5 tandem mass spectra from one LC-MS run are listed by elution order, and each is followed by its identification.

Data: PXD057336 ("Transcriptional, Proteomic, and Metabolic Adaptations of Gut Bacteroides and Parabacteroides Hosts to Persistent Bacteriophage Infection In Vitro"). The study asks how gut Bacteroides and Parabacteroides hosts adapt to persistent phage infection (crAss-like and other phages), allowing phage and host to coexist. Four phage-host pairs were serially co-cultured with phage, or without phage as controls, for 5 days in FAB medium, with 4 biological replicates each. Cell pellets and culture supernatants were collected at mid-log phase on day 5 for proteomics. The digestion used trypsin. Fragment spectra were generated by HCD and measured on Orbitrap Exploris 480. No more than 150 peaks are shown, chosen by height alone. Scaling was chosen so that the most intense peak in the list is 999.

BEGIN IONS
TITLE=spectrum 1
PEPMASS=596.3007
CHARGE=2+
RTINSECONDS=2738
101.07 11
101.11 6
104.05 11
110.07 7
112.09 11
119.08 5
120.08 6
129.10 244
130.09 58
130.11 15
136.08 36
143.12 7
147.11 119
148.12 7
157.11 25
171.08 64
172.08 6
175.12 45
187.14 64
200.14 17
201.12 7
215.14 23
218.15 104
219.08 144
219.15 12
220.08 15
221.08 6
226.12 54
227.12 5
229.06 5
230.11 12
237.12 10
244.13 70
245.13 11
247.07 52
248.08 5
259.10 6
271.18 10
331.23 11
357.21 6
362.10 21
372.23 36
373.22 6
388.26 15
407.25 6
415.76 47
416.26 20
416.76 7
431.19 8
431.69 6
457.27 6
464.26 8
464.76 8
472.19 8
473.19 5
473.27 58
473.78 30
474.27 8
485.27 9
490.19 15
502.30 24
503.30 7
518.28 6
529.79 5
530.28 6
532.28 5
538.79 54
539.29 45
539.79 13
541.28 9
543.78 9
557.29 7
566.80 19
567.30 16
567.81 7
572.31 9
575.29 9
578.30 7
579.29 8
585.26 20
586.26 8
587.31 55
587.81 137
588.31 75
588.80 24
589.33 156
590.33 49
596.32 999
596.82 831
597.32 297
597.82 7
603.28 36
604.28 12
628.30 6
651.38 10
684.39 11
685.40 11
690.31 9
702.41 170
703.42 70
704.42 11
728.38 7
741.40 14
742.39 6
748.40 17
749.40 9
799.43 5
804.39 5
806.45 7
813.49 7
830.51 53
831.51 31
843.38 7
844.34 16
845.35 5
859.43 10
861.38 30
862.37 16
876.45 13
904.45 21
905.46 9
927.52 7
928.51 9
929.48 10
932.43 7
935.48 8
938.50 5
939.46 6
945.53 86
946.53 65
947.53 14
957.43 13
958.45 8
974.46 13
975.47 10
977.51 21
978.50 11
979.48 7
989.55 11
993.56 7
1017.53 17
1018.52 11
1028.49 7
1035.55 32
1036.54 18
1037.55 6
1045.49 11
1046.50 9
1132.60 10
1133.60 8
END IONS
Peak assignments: y1 (147.11) | y2 (218.15) | y3 (331.23) | y4 (388.26) | y5 (502.30) | y6 (589.33) | y7 (702.41) | y8 (830.51) | y8^2 (415.76) | y9 (945.53) | y9^2 (473.27) | y10^2 (538.79) | b2 (247.07) | b3 (362.10) | b4 (490.19) | b5 (603.28) | b6 (690.31) | b8 (861.38) | b8^2 (431.19) | b9 (974.46) | b10 (1045.49) | y1-18 (129.10) | y1-17 (130.09) | y2-18 (200.14) | y2-17 (201.12) | y5-17 (485.27) | y6-17 (572.31) | y8-17^2 (407.25) | y9-18 (927.52) | y9-17 (928.51) | y9-18^2 (464.26) | y9-17^2 (464.76) | y10-18^2 (529.79) | y10-17^2 (530.28) | b2-18 (229.06) | b4-18 (472.19) | b8-17 (844.34) | b9-17 (957.43) | a2 (219.08) | internal DK (244.13) | internal SNG (259.10) | internal DKL (357.21) | imm. K (101.11) | imm. M (104.05) | y1-18 13C (130.11) | y1 13C (148.12) | y2 13C (219.15) | a2 13C (220.08) | internal DK 13C (245.13) | b2 13C (248.08) | y8^2 13C (416.26) | y8^2 13C2 (416.76) | b8^2 13C (431.69) | b4-18 13C (473.19) | y9^2 13C (473.78) | y5 13C (503.30) | y10^2 13C (539.29) | y10^2 13C2 (539.79) | y6 13C (590.33) | b5 13C (604.28) | y7 13C (703.42) | y7 13C2 (704.42) | y8 13C (831.51) | b8-17 13C (845.35) | y9 13C (946.53) | y9 13C2 (947.53) | b9 13C (975.47) | b10 13C (1046.50)
Likeliest peptide: DMDKLSNGLAK [fairly confident, 90%]
Mods: none | Calculated monoisotopic mass: 1190.5965 Da
Probable second peptide in the scan: RPSAESLYIR/2 at m/z 596.33, with y1 (175.12) | b6 (628.30) | y5 (651.38) | b8 (904.45) | y8 (938.50) | y9 (1035.55)

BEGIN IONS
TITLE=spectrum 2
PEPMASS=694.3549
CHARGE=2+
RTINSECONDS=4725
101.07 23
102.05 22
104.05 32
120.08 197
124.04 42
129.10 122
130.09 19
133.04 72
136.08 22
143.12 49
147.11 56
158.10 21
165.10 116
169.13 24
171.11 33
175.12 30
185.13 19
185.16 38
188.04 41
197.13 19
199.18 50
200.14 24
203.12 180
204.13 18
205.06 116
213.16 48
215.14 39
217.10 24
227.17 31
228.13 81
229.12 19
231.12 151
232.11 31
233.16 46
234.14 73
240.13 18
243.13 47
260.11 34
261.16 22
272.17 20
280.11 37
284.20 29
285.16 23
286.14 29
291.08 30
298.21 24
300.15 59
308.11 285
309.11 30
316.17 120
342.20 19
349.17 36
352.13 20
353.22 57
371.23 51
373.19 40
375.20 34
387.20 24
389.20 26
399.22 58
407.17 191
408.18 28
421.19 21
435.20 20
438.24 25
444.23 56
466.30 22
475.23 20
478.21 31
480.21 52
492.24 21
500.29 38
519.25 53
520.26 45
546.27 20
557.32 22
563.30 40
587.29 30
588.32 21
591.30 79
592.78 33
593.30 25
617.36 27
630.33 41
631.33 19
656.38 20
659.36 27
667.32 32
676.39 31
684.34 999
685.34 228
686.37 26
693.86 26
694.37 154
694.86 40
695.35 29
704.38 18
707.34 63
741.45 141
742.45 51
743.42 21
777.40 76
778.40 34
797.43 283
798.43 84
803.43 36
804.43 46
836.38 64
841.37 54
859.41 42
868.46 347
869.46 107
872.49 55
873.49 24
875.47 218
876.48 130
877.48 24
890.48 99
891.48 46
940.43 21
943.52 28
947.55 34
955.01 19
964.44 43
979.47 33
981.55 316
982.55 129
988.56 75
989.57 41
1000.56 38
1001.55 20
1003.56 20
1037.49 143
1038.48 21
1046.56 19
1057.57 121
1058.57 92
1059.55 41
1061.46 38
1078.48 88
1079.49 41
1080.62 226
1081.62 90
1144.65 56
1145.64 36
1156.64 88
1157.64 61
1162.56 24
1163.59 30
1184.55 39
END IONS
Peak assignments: y1 (175.12) | y2 (272.17) | y6 (587.29) | y7 (684.34) | y8 (797.43) | y9 (868.46) | y10 (981.55) | y11 (1080.62) | b2 (308.11) | b3 (407.17) | b4 (520.26) | b5 (591.30) | b6 (704.38) | y7-17 (667.32) | b6-18 (686.37) | a2 (280.11) | a5 (563.30) | a6 (676.39) | internal LA (185.13) | internal VL-28 (185.16) | internal VL (213.16) | internal C(cam)V (260.11) | internal VLA (284.20) | internal LAL (298.21) | internal C(cam)VL (373.19) | internal C(cam)VLA (444.23) | imm. F (120.08) | imm. C(cam) (133.04) | b2 13C (309.11) | b3 13C (408.18) | y7 13C (685.34) | y8 13C (798.43) | y9 13C (869.46) | y10 13C (982.55) | y11 13C (1081.62)
Likeliest peptide: FC(cam)VLALPGGNSPR [fairly confident, 90%]
Mods: carbamidomethylation on C2 | Calculated monoisotopic mass: 1386.7078 Da

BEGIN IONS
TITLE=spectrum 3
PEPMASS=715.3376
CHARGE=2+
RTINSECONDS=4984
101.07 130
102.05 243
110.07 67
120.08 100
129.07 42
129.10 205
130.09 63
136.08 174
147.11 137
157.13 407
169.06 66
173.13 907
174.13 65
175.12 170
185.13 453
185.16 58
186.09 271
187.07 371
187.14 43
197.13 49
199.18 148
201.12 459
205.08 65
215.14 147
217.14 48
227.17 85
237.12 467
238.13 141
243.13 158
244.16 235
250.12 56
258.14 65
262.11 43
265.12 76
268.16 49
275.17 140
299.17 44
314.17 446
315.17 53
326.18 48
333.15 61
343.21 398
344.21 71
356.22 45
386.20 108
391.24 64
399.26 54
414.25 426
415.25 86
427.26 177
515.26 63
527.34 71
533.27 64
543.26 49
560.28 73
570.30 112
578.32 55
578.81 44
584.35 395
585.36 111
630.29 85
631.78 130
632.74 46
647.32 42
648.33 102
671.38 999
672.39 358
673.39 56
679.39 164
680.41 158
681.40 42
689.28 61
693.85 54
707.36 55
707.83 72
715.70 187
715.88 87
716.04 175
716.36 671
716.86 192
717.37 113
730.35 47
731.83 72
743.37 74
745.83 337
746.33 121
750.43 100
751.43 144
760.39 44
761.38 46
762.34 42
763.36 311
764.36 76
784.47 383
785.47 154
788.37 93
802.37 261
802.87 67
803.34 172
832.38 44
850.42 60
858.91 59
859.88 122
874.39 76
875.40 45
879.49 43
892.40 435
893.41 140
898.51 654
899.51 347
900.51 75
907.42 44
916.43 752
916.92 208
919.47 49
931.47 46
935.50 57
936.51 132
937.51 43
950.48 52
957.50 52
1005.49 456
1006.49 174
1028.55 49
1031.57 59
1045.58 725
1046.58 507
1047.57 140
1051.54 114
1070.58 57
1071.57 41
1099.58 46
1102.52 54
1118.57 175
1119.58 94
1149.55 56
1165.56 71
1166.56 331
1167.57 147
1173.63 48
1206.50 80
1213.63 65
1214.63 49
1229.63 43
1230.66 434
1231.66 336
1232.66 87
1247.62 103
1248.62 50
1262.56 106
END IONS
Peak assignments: y1 (175.12) | y5 (679.39) | y6 (750.43) | y8 (935.50) | y10 (1165.56) | b2 (265.12) | a2 (237.12) | imm. Q (101.07) | imm. F (120.08) | imm. Y (136.08) | a2 13C (238.13)
Likeliest peptide: TYDDGQAPFLFR [fairly confident, 90%]
Mods: none | Calculated monoisotopic mass: 1428.6674 Da
Probable second peptide in the scan: SIGQFNLSGIAPAR/2 at m/z 715.89, with b2 (201.12) | b3 (258.14) | y3 (343.21) | b4 (386.20) | y4 (414.25) | b5 (533.27) | y6 (584.35) | b6 (647.32) | y7 (671.38) | b7 (760.39) | y8 (784.47) | y9 (898.51) | y10 (1045.58) | y11 (1173.63) | y12 (1230.66)

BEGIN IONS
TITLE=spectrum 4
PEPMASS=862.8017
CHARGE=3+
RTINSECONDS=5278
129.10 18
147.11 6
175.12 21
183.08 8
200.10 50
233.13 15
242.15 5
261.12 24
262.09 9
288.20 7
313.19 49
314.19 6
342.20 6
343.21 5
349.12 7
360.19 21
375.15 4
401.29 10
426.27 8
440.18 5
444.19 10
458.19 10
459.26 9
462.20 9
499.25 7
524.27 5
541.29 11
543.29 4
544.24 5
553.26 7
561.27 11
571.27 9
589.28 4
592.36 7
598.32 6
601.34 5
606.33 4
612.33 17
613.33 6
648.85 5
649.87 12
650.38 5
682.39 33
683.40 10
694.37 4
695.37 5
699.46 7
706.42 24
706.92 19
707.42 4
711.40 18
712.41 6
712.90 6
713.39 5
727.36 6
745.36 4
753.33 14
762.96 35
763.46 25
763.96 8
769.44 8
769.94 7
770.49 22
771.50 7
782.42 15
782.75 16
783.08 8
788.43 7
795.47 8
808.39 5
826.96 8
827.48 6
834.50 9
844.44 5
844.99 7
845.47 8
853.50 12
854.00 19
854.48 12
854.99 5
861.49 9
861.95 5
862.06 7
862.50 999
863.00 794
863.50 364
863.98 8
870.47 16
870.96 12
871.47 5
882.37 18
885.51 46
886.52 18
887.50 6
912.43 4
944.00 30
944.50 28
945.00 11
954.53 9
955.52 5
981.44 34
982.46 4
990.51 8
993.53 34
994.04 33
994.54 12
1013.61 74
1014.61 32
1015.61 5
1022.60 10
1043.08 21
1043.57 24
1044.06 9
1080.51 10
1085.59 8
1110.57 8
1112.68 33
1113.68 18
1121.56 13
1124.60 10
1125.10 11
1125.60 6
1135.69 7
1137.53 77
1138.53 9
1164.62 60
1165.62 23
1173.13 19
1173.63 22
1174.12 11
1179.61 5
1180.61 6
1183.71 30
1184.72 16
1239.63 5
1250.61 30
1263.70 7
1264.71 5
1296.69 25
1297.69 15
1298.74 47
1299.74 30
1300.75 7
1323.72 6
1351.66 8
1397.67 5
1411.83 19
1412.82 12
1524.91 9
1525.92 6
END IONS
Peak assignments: y1 (147.11) | y8 (788.43) | y9 (887.50) | y11 (1085.59) | y11^2 (543.29) | y13 (1296.69) | y13^2 (648.85) | y14^2 (712.90) | y15^2 (769.44) | y16^2 (826.96) | y17^2 (870.47) | y18^2 (944.00) | y19^2 (993.53) | y20^2 (1043.08) | y21^2 (1124.60) | y22^2 (1173.13) | y22^3 (782.42) | b3 (242.15) | b6 (601.34) | y1-18 (129.10) | y22-17^2 (1164.62) | b7-18 (682.39) | internal PYV (360.19) | internal PYVV (459.26) | internal PTVSN (499.25) | internal PTVSNV (598.32) | internal PYVVF (606.33) | y14^2 13C (713.39) | y15^2 13C (769.94) | y22^3 13C (782.75) | y22^3 13C2 (783.08) | y17^2 13C (870.96) | y17^2 13C2 (871.47) | y18^2 13C (944.50) | y18^2 13C2 (945.00) | y19^2 13C (994.04) | y19^2 13C2 (994.54) | y21^2 13C (1125.10) | y21^2 13C2 (1125.60) | y22^2 13C (1173.63) | y22^2 13C2 (1174.12) | y13 13C (1297.69)
Likeliest peptide: AGIPYVVFSDIKPNPTVSNVNAGVK [confident, 99%]
Mods: none | Calculated monoisotopic mass: 2585.3853 Da
Probable second peptide in the scan: AQLLDAVKDANAIIIR/2 at m/z 862.50, with y1 (175.12) | b2 (200.10) | y2 (288.20) | b3 (313.19) | y3 (401.29) | b4 (426.27) | b6 (612.33) | b7 (711.40) | y7 (770.49) | y8 (885.51) | b9 (954.53) | y9 (1013.61) | y10 (1112.68) | y11 (1183.71) | y12 (1298.74) | b13 (1323.72) | y13 (1411.83) | y14 (1524.91)

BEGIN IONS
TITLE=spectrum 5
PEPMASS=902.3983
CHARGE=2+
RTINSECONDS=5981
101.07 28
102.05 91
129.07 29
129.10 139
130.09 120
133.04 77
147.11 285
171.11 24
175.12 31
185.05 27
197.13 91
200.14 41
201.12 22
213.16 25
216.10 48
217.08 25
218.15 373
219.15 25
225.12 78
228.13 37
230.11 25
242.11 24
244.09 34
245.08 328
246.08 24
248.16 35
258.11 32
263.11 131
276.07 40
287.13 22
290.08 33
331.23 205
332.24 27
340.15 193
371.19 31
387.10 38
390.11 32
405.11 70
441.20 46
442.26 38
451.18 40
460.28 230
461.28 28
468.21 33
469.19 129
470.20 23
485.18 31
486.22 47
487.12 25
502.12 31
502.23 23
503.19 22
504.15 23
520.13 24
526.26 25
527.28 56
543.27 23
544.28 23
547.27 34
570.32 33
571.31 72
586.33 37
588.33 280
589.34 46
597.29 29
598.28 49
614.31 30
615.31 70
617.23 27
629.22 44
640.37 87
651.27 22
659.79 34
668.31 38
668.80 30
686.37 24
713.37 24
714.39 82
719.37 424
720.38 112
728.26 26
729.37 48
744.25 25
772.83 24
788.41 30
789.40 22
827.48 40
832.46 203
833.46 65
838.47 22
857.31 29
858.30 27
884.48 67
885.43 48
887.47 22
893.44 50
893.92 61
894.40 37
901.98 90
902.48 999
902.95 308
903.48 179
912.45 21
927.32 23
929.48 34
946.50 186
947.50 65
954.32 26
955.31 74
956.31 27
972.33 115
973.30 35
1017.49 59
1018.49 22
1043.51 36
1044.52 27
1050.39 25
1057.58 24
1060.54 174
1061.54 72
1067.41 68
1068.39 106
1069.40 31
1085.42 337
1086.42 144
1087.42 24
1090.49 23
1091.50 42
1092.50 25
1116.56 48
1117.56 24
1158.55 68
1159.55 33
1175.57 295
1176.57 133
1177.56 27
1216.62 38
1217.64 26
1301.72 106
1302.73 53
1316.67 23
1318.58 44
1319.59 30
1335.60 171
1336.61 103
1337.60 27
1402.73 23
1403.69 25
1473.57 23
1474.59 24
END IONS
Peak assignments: y1 (147.11) | y2 (218.15) | y3 (331.23) | y4 (460.28) | y5 (588.33) | y6 (719.37) | y7 (832.46) | y8 (946.50) | y9 (1060.54) | y10 (1175.57) | y11 (1335.60) | y11^2 (668.31) | b2 (225.12) | b3 (340.15) | b4 (469.19) | b5 (629.22) | b6 (744.25) | b8 (972.33) | b9 (1085.42) | y1-18 (129.10) | y1-17 (130.09) | y2-18 (200.14) | y2-17 (201.12) | y4-18 (442.26) | y5-17 (571.31) | y8-17 (929.48) | y10-17 (1158.55) | y11-17 (1318.58) | y11-17^2 (659.79) | b4-18 (451.18) | b8-18 (954.32) | b8-17 (955.31) | b9-18 (1067.41) | b9-17 (1068.39) | a2 (197.13) | a4 (441.20) | internal DE-28 (217.08) | internal NL (228.13) | internal QE-28 (230.11) | internal DE (245.08) | internal QE (258.11) | internal C(cam)D (276.07) | internal EC(cam) (290.08) | internal QEL (371.19) | internal DEC(cam)-18 (387.10) | internal C(cam)DN (390.11) | internal DEC(cam) (405.11) | internal C(cam)DNN (504.15) | internal DEC(cam)D (520.13) | imm. Q (101.07) | imm. E (102.05) | imm. C(cam) (133.04) | y2 13C (219.15) | internal DE 13C (246.08) | y3 13C (332.24) | b4 13C (470.20) | y5 13C (589.34) | y6 13C (720.38) | y7 13C (833.46) | y8 13C (947.50) | b8-17 13C (956.31) | y9 13C (1061.54) | b9-17 13C (1069.40) | b9 13C (1086.42) | b9 13C2 (1087.42) | y10-17 13C (1159.55) | y10 13C (1176.57) | y10 13C2 (1177.56) | y11-17 13C (1319.59) | y11 13C (1336.61) | y11 13C2 (1337.60)
Likeliest peptide: (pyro)-QIDEC(cam)DNNLMQELAK [confident, 99%]
Mods: cyclisation to pyroglutamate on the N-terminus and carbamidomethylation on C5 | Calculated monoisotopic mass: 1802.7815 Da